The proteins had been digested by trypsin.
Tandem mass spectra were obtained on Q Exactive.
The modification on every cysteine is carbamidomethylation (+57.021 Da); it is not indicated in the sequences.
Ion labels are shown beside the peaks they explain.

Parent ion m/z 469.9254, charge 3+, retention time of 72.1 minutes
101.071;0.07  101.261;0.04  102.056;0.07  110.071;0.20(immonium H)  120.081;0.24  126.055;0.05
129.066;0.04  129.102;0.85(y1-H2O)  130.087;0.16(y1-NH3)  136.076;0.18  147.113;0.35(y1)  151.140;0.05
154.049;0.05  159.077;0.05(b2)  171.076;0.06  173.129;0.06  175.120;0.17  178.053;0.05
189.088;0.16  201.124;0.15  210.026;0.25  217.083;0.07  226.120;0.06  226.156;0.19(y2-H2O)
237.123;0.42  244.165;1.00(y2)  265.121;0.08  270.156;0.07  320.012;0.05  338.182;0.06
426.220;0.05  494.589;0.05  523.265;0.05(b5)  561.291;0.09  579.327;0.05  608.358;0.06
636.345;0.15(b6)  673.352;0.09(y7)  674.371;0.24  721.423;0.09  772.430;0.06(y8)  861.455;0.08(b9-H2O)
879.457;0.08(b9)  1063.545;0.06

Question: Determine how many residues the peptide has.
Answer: Number of residues: 14.

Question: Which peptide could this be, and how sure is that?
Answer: TGNLHLVSGVADPK [confident]

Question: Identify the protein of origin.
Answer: Protein 4.1 homolog (cora, Q9V8R9), residues 854 to 867.

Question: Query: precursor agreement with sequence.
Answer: The expected m/z is 469.9245, making the error +1.8 ppm.

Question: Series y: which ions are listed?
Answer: y1, y2, y7 and y8.

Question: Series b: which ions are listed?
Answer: b2, b5, b6 and b9.